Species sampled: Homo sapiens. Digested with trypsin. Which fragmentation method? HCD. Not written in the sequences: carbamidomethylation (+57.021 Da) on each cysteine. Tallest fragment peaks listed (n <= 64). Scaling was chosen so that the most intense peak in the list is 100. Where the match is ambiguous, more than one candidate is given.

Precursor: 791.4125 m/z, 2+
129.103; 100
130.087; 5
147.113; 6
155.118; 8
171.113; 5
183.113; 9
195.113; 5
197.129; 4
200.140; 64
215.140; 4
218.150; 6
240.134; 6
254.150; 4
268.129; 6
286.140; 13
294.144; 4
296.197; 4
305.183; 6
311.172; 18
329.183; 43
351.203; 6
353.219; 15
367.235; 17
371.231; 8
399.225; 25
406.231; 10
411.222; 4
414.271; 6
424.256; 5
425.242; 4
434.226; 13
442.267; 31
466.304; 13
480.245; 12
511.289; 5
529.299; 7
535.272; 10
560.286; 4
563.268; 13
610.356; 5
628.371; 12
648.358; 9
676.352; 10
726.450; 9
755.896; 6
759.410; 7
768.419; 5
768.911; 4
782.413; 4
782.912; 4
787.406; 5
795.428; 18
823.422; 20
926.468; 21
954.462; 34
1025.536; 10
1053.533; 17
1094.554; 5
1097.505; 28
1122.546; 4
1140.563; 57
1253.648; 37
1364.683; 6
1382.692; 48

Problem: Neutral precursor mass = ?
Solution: By the relation M = (m/z − 1.00728) × 2, M is 1580.810 Da.

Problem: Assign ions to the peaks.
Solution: 147.113 [y1]; 218.150 [y2]; 305.183 [y3]; 406.231 [y4]; 535.272 [y5]; 648.358 [y6]; 795.428 [y7]; 926.468 [y8]; 1025.536 [y9]; 1140.563 [y10]; 1253.648 [y11]; 1382.692 [y12]; 755.896 [y13++]; 200.140 [b2]; 329.183 [b3]; 442.267 [b4]; 787.406 [b7]; 1364.683 [b12]; 129.103 [y1-H2O]; 130.087 [y1-NH3]; 1122.546 [y10-H2O]; 183.113 [b2-NH3]; 311.172 [b3-H2O]; 424.256 [b4-H2O]; 425.242 [b4-NH3]; 414.271 [a4]; 759.410 [a7]; 782.413 [precursor-H2O++]; 353.219 [int. KEL-H2O]; 371.231 [int. KEL]; 782.912 [precursor-H2O++ isotope]

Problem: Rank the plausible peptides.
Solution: AKELN[Deamidated]VMFIETSAK 99%

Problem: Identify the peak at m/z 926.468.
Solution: The m/z 926.468 peak is y8, meaning the last 8 residues (MFIETSAK), charge 1+.

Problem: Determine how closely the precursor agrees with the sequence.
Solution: Referenced to the computed m/z of 791.4133, the error is -1.0 ppm.